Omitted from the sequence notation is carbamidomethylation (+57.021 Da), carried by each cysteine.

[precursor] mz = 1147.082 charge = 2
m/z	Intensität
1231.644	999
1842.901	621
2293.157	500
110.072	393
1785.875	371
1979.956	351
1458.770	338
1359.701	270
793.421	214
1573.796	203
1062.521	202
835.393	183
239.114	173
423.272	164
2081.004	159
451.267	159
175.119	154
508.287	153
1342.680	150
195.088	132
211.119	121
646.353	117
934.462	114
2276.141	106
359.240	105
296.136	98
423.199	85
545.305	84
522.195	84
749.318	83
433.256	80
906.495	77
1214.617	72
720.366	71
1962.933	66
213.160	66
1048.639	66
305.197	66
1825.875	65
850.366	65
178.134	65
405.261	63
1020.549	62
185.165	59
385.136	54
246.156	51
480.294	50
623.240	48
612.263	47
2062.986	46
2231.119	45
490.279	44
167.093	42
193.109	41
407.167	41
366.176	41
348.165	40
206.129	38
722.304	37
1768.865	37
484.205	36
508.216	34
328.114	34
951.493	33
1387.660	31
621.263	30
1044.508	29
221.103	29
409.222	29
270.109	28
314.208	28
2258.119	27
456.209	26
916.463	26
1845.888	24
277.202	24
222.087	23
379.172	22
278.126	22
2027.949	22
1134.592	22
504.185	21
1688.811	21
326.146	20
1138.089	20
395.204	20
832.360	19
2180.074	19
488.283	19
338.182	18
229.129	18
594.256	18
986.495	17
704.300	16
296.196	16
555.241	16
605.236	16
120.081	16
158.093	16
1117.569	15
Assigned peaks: 110.072 is imm(H), 120.081 is imm(F), 158.093 is y1-17, 167.093 is internal HG-28, 175.119 is y1, 185.165 is a2, 195.088 is internal HG, 211.119 is internal TH-28, 213.160 is b2, 221.103 is internal TH-18, 229.129 is y2-17, 239.114 is internal TH, 246.156 is y2, 270.109 is internal GPD, 278.126 is internal THG-18, 296.136 is internal THG, 296.196 is b3-18, 314.208 is b3, 326.146 is internal PNN, 328.114 is internal PDD, 338.182 is internal VTH, 359.240 is y3, 385.136 is internal GPDD, 395.204 is internal VTHG, 407.167 is internal HGPD, 423.272 is a4, 433.256 is b4-18, 451.267 is b4, 480.294 is a5, 488.283 is y4, 490.279 is b5-18, 508.287 is b5, 545.305 is y5, 555.241 is internal PDDVQ, 646.353 is y6, 720.366 is b7, 793.421 is y7, 835.393 is b8, 934.462 is b9, 1020.549 is y9, 1044.508 is b10-18, 1062.521 is b10, 1117.569 is y10-17, 1134.592 is y10, 1214.617 is y11-17, 1231.644 is y11, 1342.680 is y12-17, 1359.701 is y12, 1387.660 is b13, 1458.770 is y13, 1573.796 is y14, 1688.811 is y15, 1768.865 is y16-17, 1785.875 is y16, 1825.875 is y17-17, 1842.901 is y17, 1962.933 is y18-17, 1979.956 is y18, 2062.986 is y19-18, 2081.004 is y19, 2180.074 is y20, 2293.157 is p
Match: LVTHGPDDVQPNNIFTGEIAR, confident
Modified residues: none | Backbone bonds with an ion: 20 of 20

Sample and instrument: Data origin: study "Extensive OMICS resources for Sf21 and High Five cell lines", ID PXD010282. The study's record names Spodoptera frugiperda and Trichoplusia ni. Sample details: strain: Sf21; material: cells; extract: tryptic peptides, high pH reversed-phase prefractionated; method: MaxQuant Andromeda peak list, HCD FTMS. Proteins were subjected to digestion with trypsin. Multiply charged fragments may be listed at their singly charged m/z, since the data were charge-deconvoluted.